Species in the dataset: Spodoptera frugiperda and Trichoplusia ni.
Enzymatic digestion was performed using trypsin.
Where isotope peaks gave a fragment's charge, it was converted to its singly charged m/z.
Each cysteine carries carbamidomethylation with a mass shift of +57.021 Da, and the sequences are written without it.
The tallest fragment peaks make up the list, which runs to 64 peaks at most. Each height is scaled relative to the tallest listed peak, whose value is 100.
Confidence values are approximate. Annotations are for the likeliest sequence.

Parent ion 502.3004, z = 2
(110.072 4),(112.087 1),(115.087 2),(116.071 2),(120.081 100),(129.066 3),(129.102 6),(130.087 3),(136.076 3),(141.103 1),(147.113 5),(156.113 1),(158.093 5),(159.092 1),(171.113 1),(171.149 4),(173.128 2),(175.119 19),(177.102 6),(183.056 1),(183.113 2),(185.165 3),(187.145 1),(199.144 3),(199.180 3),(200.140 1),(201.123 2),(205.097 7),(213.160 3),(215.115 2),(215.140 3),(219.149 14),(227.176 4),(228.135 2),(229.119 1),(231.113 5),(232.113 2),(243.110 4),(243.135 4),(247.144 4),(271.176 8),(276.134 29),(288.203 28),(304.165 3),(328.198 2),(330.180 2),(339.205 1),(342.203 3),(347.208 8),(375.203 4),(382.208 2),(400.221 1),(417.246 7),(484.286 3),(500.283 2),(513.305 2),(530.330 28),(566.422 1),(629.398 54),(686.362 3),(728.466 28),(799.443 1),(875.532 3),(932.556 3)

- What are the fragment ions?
  y1 +R 175.119
y2 +L 288.203
y3 +E 417.246
y4 +L 530.330
y5 +V 629.398
y6 +V 728.466
y7 +F 875.532
y8 +G 932.556
b2 +AG 129.066
b3 +F 276.134
b4 +V 375.203
y1-NH3 158.093
y2-NH3 271.176
y3-NH3 400.221
y4-NH3 513.305
a4 347.208
internal VV-CO 171.149
internal GF-CO 177.102
internal VL-CO 185.165
internal VV 199.144
internal GF 205.097
internal VL 213.160
internal LE-CO 215.140
internal FV-CO 219.149
internal LE 243.135
internal FV 247.144
internal GFV 304.165
internal VLE 342.203
imm R-NH3 112.087
imm F 120.081

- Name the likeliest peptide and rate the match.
    AGFVVLELR	almost certain

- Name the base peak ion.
  The peak at m/z 120.081 is the ion imm F, which here means the immonium ion of phenylalanine.

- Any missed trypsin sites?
  Missed cleavages: none.

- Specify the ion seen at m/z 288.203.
  The peak at m/z 288.203 is y2: the last 2 residues (LR), charge 1+.

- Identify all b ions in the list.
  b2, b3 and b4.